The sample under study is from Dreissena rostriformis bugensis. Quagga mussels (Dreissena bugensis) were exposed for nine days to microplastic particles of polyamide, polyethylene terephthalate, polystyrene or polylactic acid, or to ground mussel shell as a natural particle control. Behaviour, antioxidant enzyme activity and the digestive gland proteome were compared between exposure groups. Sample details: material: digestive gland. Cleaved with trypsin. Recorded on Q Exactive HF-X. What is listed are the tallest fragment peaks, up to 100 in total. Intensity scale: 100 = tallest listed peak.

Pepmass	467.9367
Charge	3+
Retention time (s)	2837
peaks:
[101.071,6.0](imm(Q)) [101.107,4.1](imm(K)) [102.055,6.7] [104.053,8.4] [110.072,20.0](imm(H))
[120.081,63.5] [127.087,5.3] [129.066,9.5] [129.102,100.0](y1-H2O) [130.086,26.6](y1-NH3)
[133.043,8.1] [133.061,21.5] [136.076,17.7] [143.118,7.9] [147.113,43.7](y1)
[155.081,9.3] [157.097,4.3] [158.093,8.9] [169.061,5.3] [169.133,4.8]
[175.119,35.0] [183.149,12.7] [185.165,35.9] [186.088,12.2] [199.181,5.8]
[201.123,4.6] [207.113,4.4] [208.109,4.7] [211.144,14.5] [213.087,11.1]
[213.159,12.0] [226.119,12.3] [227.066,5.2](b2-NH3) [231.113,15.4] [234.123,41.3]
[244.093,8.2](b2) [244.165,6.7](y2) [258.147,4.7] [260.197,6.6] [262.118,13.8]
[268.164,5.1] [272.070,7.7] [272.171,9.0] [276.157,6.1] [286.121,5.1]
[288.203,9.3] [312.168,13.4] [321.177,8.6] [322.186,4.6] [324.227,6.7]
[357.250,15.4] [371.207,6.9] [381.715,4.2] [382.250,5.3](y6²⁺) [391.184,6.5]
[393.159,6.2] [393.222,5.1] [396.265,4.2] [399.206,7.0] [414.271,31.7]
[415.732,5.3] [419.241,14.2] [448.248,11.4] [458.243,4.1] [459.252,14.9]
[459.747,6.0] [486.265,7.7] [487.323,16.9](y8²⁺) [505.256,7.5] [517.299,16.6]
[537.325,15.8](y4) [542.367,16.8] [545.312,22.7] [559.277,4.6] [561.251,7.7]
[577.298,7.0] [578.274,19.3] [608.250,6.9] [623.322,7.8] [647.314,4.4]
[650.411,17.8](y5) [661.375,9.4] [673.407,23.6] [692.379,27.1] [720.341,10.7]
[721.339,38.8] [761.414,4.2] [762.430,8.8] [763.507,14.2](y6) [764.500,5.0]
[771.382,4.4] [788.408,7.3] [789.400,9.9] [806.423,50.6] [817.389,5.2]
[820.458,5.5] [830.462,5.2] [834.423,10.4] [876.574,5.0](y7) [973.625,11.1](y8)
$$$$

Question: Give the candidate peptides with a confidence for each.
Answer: {"DQGQPLLIHRPK": 0.99}

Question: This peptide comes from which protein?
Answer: Uncharacterized protein (DPMN_026456, A0A9D4LR56, Dreissena polymorpha), residues 424 to 435.

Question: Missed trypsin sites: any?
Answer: Missed cleavages: none.

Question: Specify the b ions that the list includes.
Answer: b2.